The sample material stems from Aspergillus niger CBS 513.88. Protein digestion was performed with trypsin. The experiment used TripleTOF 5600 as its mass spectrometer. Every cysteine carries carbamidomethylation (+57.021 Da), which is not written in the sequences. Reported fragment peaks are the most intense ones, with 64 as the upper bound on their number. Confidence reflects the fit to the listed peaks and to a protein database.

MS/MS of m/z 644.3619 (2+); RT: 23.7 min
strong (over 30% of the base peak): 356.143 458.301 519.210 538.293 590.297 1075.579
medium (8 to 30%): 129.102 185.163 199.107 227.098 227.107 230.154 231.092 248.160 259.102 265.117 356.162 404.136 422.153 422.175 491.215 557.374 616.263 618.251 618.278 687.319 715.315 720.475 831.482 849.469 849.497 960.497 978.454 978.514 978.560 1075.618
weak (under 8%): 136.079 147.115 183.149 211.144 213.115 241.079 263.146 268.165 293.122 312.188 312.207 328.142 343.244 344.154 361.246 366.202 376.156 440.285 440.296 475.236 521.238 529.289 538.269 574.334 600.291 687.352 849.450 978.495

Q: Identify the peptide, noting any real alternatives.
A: IVPEEYVPITK
Assignment confidence: 99%
Lower-ranked matches: none in contention

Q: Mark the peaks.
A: 129.102 = y1-H2O; 136.079 = immonium Y; 147.115 = y1; 185.163 = a2; 230.154 = y2-H2O; 248.160 = y2; 343.244 = y3-H2O; 356.143 = internal PEE; 361.246 = y3; 422.153 = internal EEY; 440.285 = y4-H2O; 458.301 = y4; 519.210 = internal PEEY; 529.289 = y9-H2O^2+; 538.293 = y9^2+; 557.374 = y5; 618.278 = internal PEEYV; 831.482 = y7-H2O; 849.469 = y7; 960.497 = y8-H2O; 978.514 = y8; 1075.579 = y9

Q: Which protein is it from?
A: Catalase (An01g01550, A2Q7Q4), residues 330 to 340.